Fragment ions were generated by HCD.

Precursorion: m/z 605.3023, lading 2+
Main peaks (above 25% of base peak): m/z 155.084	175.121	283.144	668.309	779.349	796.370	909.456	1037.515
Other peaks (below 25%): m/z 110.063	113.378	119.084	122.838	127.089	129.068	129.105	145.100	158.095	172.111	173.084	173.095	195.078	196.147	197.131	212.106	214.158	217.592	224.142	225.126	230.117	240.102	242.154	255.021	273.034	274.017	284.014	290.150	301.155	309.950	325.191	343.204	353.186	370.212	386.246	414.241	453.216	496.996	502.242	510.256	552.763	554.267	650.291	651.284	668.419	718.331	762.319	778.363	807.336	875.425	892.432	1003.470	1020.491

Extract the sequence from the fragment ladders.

The precursor at m/z 605.3023 with charge 2+ has a neutral mass of 1208.590 Da.

y series, C-terminal residue first, counted from water plus a proton (19.018):
y1 175.121: +156.103 = R
y2 290.150: +115.029 = D
y3 453.216: +163.066 = Y
y4 554.267: +101.051 = T
y5 668.309: +114.042 = N
y6 796.370: +128.061 = Q
y7 909.456: +113.086 = L/I
y8 1037.515: +128.059 = Q
From the end of the y ladder to the whole peptide (MH+): 172.08 = a gap that may be A + T (this step gives no order)

Reading from the N-terminal end, the b series starts at a proton (1.007):
b2 173.095: +172.088 = a gap that may be A + T (this step gives no order)
b3 301.155: +128.060 = Q
b4 414.241: +113.086 = L/I

Together the steps give <gap 172.088>QLQNTYDR, with each open stretch written as its mass. L is written for L/I.

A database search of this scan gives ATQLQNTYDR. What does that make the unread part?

172.088 Da is AT, whose residues add up to 172.085.
Its calculated mass is 1208.579 Da, and the precursor gives 1208.590.

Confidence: 99%
Annotation: a2+ = 145.100, b2-H2O+ = 155.084, y1-NH3+ = 158.095, b2+ = 173.095, y1+ = 175.121, TQ-H2O internal = 212.106, QL-CO internal = 214.158, TQ internal = 230.117, QL internal = 242.154, b3-H2O+ = 283.144, y2+ = 290.150, b3+ = 301.155, TQL-H2O internal = 325.191, TQL internal = 343.204, QLQ internal = 370.212, a4+ = 386.246, b4+ = 414.241, y3+ = 453.216, y8-H2O++ = 510.256, y4+ = 554.267, y5-NH3+ = 651.284, y5+ = 668.309, y6-H2O+ = 778.363, y6-NH3+ = 779.349, y6+ = 796.370, y7-NH3+ = 892.432, y7+ = 909.456, y8-NH3+ = 1020.491, y8+ = 1037.515